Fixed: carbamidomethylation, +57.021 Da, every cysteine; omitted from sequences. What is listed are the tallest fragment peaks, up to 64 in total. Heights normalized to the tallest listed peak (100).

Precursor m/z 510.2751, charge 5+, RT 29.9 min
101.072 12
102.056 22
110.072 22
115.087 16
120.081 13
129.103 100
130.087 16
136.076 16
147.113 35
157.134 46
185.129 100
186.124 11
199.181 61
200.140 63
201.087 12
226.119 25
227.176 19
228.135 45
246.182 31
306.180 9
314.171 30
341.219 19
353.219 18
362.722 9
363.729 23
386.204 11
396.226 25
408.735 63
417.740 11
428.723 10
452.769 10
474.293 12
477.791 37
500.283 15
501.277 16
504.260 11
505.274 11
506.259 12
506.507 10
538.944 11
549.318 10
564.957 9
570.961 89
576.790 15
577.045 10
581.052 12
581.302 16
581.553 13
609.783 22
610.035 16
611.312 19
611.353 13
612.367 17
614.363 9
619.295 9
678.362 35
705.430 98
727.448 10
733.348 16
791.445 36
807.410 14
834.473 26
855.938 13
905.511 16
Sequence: IIKEQPQPSGKQESGSEIHVEVK (confidence 0.90)
PTMs: none | Chemical formula: C110H183N31O38 | Calculated monoisotopic mass: 2546.3340 Da | Precursor mass error: +2.0 ppm | Matched intensity: 32% | Backbone bonds with an ion: 9 of 22 | From protein: Proliferation marker protein Ki-67 (MKI67, P46013) | Position in protein: 550-572 | Taxon: Homo sapiens | Measured neutral mass: 2546.339 Da
What each peak is: 147.113 is y1 | 246.182 is y2 | 474.293 is y4 | 611.353 is y5 | 306.180 is y5²⁺ | 362.722 is y6²⁺ | 807.410 is y15²⁺ | 855.938 is y16²⁺ | 570.961 is y16³⁺ | 227.176 is b2 | 612.367 is b5 | 129.103 is y1-H2O | 130.087 is y1-NH3 | 199.181 is a2 | 386.204 is internal KEQ | 101.072 is Q immonium | 102.056 is E immonium | 110.072 is H immonium
Looks chimeric with: LAEPYGKIK (2+), giving 185.129 is b2 | 314.171 is b3 | 705.430 is y6 | 834.473 is y7 | 905.511 is y8

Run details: This sample is of Homo sapiens origin. Conditions of this sample: strain: K562; material: nuclear fraction; extract: total protein; method: nanoLC-MS/MS Q Exactive Plus, data-dependent. Protein cleavage by trypsin. Fragmented using HCD.